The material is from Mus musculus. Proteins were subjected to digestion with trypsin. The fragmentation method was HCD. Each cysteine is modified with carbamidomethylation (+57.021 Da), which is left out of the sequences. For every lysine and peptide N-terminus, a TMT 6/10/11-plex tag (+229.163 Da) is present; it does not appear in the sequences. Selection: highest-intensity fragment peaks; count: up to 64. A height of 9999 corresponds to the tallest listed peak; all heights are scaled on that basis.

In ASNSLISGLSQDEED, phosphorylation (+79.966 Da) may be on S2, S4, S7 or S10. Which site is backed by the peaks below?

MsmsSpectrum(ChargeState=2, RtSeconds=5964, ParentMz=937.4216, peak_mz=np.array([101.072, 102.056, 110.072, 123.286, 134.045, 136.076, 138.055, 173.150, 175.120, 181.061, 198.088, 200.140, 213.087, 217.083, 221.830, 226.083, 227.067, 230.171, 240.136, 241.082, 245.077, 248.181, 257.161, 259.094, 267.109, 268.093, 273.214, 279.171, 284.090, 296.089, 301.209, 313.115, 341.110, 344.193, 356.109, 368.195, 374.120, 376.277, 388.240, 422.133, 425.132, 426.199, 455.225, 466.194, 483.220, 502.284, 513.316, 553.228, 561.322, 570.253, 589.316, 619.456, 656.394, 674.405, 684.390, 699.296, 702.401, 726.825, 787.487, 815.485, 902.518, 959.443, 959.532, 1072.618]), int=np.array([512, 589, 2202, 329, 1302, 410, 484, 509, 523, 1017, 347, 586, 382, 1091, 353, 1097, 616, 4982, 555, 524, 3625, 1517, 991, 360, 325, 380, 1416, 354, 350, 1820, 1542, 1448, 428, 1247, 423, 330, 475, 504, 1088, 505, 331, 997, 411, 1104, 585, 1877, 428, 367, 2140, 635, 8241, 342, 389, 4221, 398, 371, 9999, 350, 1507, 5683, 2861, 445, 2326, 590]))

The peptide is ASNSLISGLS(ph)QDEED, with the modification on S10. The assignment to S10 agrees with b7 at 902.518, b8 at 959.532 and b9 at 1072.618, while the assignment to S7 does not. Agreement with b4 at 589.316, b5 at 702.401 and b6 at 815.485 is found for S10 but not for S4. Putting the modification on S10 matches b4 at 589.316, b5 at 702.401 and b6 at 815.485; putting it on S2 does not.

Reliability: 0.99
Peaks accounted for:
  702.401 b5
  589.316 b4
  815.485 b6
  230.171 intact tag
  674.405 a5
  245.077 y2-18
  902.518 b7
  959.532 b8
  561.322 a4
  502.284 b3
  301.209 b1
  787.487 a6
  273.214 a1
  134.045 y1
  388.240 b2
  1072.618 b9
  102.056 imm. E
  241.082 internal EE-18
  101.072 imm. Q
  374.120 y3-18
  684.390 b5-18
  259.094 internal EE